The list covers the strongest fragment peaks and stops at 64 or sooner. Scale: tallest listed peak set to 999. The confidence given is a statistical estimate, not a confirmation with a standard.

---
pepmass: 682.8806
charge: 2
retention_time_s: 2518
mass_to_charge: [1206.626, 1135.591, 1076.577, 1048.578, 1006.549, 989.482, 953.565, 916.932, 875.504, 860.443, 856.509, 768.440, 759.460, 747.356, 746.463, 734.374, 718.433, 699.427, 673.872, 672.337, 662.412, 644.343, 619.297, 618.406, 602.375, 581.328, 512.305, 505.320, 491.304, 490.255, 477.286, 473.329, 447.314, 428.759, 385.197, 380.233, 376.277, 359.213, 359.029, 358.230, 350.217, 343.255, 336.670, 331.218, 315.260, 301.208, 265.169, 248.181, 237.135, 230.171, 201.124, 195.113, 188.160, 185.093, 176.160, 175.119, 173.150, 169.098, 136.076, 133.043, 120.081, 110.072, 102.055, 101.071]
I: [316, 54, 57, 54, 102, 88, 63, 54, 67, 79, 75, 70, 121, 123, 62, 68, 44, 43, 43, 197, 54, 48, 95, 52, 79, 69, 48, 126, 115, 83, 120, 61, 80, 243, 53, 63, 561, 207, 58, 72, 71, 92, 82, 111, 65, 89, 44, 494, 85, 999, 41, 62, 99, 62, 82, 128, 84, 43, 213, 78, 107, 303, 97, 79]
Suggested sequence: [TMT6plex]-EMEQLEK[TMT6plex]
Est. probability: 99%
Modified residues: a TMT 6/10/11-plex tag on the N-terminus and a TMT 6/10/11-plex tag on K7
Monoisotopic mass: 1363.7423 Da
Share of listed intensity explained: 39%
Cleavages seen: 6 of 6
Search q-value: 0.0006
From protein: 1-phosphatidylinositol 4,5-bisphosphate phosphodiesterase (PLCB4, A0A669C8G7)
Location: 1124-1130
Species: Oreochromis niloticus
Peaks accounted for: 230.17 [tag ion] | 376.28 [y1] | 359.21 [b1] | 505.32 [y2] | 747.36 [b4] | 331.22 [a1] | 1006.55 [y6] | 102.06 [E immonium] | 619.30 [b3] | 989.48 [b6] | 490.26 [b2] | 860.44 [b5] | 101.07 [Q immonium] | 875.50 [y5] | 746.46 [y4] | 618.41 [y3] | 673.87 [precursor-18^2]

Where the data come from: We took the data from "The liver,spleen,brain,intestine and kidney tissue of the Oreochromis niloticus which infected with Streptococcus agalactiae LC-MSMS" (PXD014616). The sample was obtained from Oreochromis niloticus niloticus. Sample details: fraction: 5. Enzyme: trypsin. Spectra from Q Exactive, fragmentation method HCD.